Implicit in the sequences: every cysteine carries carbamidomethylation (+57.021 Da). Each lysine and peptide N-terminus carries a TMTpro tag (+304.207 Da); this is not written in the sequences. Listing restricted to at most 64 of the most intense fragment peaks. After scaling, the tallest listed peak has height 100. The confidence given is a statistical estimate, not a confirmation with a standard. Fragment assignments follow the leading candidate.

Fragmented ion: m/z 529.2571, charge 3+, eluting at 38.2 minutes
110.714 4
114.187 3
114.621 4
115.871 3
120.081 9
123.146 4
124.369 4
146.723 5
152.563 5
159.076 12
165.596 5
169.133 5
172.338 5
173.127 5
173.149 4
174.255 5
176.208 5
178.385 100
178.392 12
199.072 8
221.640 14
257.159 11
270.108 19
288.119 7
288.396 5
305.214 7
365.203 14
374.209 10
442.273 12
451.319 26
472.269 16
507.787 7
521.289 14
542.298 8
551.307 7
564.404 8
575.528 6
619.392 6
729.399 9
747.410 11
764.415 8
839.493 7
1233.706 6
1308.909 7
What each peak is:
120.08: Imm-F
159.08: y2-H3PO4
221.64: b1^2+
257.16: b2^2+
288.12: y3-H3PO4
305.21: cleaved tag
365.20: b4-H2O^2+
374.21: b4^2+
442.27: b1
472.27: b6^2+
507.79: b7^2+
542.30: b8-H2O^2+
551.31: b8^2+
729.40: b4-H2O
747.41: b4
Best match: HAFSPVASVES[+79.9663]A
Probability correct: 0.60
Next best: HAFSPVAS[+79.9663]VESA (0.35)
The peaks do not settle the modification site.
Source protein: Alpha-2-HS-glycoprotein (Ahsg, P29699); Taxon: Mus musculus

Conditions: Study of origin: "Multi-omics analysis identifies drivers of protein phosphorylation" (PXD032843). The sample was sourced from Mus musculus. The sample: strain: Collaborative Cross strains (mixed in multiplex); material: kidney; treatment: fasted 6 hours; extract: Fe-NTA phosphopeptide enrichment; multiplexed samples: male and female mice of 58 Collaborative Cross strains plus pooled reference. Peptides were produced with trypsin as the protease. Frag. method: HCD.